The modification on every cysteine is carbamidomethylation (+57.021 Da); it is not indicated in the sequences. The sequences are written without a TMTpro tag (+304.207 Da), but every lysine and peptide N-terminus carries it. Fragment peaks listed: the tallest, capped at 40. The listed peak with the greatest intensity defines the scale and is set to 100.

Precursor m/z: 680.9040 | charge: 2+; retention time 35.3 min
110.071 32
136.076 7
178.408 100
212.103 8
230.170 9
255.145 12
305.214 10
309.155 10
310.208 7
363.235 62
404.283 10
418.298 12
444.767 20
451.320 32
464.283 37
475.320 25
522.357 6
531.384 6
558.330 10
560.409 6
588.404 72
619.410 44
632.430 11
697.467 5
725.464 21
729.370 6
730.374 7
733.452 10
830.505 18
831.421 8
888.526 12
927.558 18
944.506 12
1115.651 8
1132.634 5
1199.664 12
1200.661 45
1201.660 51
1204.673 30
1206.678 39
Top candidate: LLTPAASMPR [0.35]
Annotation: y7+ = 729.370 | b1+ = 418.298 | b2+ = 531.384 | b3+ = 632.430 | y2-NH3+ = 255.145 | cleaved tag = 305.214

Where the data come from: Material from Homo sapiens was analysed. The peptides result from digestion with trypsin. The mass spectrometer used was Orbitrap Fusion Lumos, with HCD as the fragmentation method.